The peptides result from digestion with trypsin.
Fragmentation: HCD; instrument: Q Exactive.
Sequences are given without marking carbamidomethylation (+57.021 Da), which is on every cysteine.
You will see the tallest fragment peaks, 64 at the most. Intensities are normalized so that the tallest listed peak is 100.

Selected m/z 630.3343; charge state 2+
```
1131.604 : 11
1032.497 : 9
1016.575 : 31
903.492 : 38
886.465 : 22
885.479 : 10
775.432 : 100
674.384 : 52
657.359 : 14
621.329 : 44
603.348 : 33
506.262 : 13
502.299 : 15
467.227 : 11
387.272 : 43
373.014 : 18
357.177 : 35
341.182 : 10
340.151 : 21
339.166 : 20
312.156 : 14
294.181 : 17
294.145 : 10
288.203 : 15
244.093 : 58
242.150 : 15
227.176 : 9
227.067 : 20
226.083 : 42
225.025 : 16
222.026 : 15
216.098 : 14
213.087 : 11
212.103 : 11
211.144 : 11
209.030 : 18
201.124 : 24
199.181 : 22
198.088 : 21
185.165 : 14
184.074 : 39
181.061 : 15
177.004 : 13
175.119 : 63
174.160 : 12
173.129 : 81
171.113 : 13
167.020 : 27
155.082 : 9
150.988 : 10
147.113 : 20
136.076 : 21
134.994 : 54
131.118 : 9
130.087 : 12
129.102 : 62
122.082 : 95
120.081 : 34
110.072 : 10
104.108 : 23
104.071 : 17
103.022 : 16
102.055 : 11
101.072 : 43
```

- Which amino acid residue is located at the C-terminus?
  The residue is arginine (R).

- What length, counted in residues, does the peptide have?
  Peptide length = 11 residues.

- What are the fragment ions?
  m/z 175.119: y(1) +R
m/z 288.203: y(2) +L
m/z 387.272: y(3) +V
m/z 502.299: y(4) +D
m/z 603.348: y(5) +T
m/z 674.384: y(6) +A
m/z 775.432: y(7) +T
m/z 903.492: y(8) +Q
m/z 1016.575: y(9) +L
m/z 1131.604: y(10) +D
m/z 244.093: b(2) +QD
m/z 357.177: b(3) +L
m/z 657.359: y(6)-NH3
m/z 885.479: y(8)-H2O
m/z 886.465: y(8)-NH3
m/z 226.083: b(2)-H2O
m/z 227.067: b(2)-NH3
m/z 339.166: b(3)-H2O
m/z 340.151: b(3)-NH3
m/z 467.227: b(4)-H2O
m/z 101.072: a(1)
m/z 216.098: a(2)
m/z 621.329: prec-H2O 2+
m/z 242.150: int(LQ)

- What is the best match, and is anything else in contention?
  QDLQTATDVLR (confident)